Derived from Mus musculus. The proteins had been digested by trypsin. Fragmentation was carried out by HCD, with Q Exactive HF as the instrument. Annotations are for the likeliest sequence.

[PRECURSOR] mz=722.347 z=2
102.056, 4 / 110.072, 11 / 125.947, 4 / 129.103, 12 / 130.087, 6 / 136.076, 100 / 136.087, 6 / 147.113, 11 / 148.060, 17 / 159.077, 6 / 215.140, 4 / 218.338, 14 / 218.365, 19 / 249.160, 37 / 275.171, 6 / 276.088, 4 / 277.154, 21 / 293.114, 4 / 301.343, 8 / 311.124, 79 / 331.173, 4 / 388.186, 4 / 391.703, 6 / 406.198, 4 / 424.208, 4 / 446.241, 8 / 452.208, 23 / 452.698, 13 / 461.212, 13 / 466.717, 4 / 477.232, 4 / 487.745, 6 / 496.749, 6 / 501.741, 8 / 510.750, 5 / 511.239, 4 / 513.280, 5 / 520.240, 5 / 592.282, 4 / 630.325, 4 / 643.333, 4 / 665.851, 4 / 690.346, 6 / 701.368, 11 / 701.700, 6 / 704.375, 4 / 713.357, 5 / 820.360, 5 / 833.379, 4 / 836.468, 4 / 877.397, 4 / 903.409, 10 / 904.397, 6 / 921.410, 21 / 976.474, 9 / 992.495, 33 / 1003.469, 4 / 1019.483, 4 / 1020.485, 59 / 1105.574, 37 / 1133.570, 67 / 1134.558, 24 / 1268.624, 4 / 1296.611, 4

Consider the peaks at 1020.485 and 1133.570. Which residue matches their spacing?
With a residue mass of 113.084, leucine or isoleucine (L/I) matches the gap of 113.085.

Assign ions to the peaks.
y1 (148.060), y2 (311.124), y3 (424.208), b2 (159.077), b5 (592.282), b7 (820.360), b8 (921.410), b8^2 (461.212), b9 (1020.485), b9^2 (510.750), b10 (1133.570), y2-H2O (293.114), y3-H2O (406.198), b8-H2O (903.409), b8-NH3 (904.397), b8-H2O^2 (452.208), b8-NH3^2 (452.698), b9-NH3 (1003.469), b9-H2O^2 (501.741), a9 (992.495), a10 (1105.574), int LY-CO (249.160), int LY (277.154), imm. E (102.056), imm. Y (136.076)

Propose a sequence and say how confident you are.
1. ASNYRNNTVLYE, 99%

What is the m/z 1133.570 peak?
m/z 1133.570 represents b10, namely the first 10 residues (ASNYRNNTVL), charge 1+.

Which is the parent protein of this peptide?
Isoform 2 of Serine/threonine-protein phosphatase PP1-gamma catalytic subunit (Ppp1cc, P63087-2), residues 326 to 337; it is shared, with other genes numbering 1.